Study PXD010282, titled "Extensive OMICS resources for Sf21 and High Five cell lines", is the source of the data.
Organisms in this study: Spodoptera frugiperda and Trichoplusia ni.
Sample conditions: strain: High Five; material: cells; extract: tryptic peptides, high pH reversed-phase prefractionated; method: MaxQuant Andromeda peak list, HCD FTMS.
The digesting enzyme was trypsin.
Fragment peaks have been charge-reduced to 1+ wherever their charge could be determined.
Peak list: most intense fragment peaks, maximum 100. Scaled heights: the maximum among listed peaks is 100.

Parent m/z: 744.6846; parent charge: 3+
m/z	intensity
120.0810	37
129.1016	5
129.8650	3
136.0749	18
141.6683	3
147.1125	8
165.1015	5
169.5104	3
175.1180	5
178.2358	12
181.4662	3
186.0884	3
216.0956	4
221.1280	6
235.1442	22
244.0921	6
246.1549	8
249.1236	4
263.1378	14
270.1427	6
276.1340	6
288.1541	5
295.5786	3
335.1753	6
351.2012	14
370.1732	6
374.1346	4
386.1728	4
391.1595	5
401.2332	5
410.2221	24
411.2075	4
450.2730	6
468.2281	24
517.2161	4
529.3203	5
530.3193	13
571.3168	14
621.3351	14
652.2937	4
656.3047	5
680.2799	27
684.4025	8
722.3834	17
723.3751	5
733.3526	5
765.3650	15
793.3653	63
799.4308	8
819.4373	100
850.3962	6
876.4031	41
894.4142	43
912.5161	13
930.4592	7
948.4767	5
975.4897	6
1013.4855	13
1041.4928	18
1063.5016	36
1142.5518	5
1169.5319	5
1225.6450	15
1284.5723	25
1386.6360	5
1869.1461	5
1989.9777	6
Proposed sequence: NDRMYITFQDEPTGNVGFK
P(correct): 0.99
Molecular formula: C98H146N26O32S
Mass error: +0.1 ppm
Explained intensity: 69%
Bond coverage: 14 of 18
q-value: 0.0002
Protein match: L-dopachrome isomerase (LOC113494362, A0A7E5VJU8)
What each peak is: 120.0810 immonium F; 129.1016 y1-H2O; 136.0749 immonium Y; 147.1125 y1; 216.0956 internal QD-CO; 221.1280 internal TF-CO; 244.0921 internal QD; 249.1236 internal TF; 276.1340 internal FQ; 351.2012 y3; 370.1732 internal PTGN; 386.1728 b3; 391.1595 internal FQD; 410.2221 y8++; 450.2730 y4; 517.2161 b4; 621.3351 y6; 680.2799 b5; 722.3834 y7; 765.3650 a6; 793.3653 b6; 819.4373 y8; 876.4031 b7-H2O; 894.4142 b7; 930.4592 y9-H2O; 948.4767 y9; 1013.4855 a8; 1041.4928 b8; 1063.5016 y10; 1169.5319 b9; 1284.5723 b10